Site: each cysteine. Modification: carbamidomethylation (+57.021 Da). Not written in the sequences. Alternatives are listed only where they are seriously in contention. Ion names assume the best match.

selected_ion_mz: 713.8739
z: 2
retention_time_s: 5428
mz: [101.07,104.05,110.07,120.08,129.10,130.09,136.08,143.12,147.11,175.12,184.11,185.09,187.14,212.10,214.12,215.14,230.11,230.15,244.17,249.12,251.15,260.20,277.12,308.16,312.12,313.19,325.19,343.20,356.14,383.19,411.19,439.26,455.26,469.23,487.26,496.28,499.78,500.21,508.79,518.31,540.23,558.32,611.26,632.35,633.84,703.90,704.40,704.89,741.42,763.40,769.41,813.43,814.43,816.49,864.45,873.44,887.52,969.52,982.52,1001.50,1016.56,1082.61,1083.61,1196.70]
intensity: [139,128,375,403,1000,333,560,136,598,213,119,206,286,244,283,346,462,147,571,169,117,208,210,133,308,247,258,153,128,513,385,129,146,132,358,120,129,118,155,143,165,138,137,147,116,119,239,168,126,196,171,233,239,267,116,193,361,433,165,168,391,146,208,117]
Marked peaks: 147.11 y1, 260.20 y2, 816.49 y7, 887.52 y8, 1016.56 y9, 508.79 y9^2+, 558.32 y10^2+, 312.12 b3, 411.19 b4, 540.23 b5, 611.26 b6, 129.10 y1-H2O, 130.09 y1-NH3, 499.78 y9-H2O^2+, 383.19 a4, 101.07 immonium Q
Rank 1: [-17.0265]-QEAVEAAKDELLK
Probability correct: 99%
Molecular formula: C62H103N15O23
Calculated mass: 1425.7351 Da
Precursor mass error: -1.3 ppm
Intensity explained: 34%
Cleavages seen: 6 of 12
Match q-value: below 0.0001
Organism: Nematostella vectensis
Precursor neutral mass: 1425.733 Da
Stretches of unproven order: Q1-A3, A7-L11

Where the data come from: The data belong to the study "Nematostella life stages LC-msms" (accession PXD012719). The sample analysed here came from Nematostella vectensis. For digestion, trypsin was used. Fragmentation by HCD; spectra measured on Q Exactive.